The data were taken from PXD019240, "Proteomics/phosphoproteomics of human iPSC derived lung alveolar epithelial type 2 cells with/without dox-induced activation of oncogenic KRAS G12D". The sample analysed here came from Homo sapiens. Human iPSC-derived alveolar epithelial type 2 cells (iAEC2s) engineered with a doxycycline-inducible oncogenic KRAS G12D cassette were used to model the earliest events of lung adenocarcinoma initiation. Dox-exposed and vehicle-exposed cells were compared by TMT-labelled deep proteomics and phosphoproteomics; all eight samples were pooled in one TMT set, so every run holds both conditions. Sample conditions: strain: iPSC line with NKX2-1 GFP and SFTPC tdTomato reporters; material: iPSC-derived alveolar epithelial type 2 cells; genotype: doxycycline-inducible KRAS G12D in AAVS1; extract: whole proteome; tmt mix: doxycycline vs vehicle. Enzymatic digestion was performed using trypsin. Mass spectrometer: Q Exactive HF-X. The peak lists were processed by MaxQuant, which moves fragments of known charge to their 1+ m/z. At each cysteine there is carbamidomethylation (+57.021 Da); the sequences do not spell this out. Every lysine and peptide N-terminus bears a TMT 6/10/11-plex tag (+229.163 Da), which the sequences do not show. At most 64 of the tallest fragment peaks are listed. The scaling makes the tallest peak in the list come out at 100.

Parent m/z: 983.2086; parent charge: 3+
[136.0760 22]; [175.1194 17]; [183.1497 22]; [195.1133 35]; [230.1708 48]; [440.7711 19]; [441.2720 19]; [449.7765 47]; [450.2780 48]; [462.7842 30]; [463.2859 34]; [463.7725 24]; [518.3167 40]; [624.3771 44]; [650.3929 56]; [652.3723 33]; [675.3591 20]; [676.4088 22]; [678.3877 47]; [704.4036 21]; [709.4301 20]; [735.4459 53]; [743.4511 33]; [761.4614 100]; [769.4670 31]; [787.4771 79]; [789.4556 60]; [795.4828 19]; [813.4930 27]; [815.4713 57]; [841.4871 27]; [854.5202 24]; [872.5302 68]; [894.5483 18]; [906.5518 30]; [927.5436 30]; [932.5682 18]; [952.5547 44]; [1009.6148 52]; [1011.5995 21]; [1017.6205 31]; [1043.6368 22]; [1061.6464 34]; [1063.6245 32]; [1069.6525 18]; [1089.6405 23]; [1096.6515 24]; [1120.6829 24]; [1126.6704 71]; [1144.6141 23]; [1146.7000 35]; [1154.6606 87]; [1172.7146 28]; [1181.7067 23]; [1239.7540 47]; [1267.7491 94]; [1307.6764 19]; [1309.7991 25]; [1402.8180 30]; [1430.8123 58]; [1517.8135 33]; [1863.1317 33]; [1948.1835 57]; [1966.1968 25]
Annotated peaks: 175.1194 [y(1) +R] | 675.3591 [y(6)] | 1144.6141 [y(11)] | 1307.6764 [y(12) +Y] | 1517.8135 [y(14) +PL] | 894.5483 [b(4)] | 1154.6606 [b(6) +PY] | 1267.7491 [b(7) +L] | 1430.8123 [b(8) +Y] | 1126.6704 [a(6)] | 1239.7540 [a(7)] | 1402.8180 [a(8)] | 136.0760 [imm Y] | 230.1708 [whole tag]
Peptide: YGKSPYLYPLYGLGELPQGFAR
Est. probability: 90%
Modified residues: only the fixed ones
Molecular formula: C136[13C]8H213N29[15N]2O35
Monoisotopic mass: 2946.6049 Da
Error: -0.3 ppm
Bond coverage: 8 of 21
Neutral mass: 2946.604 Da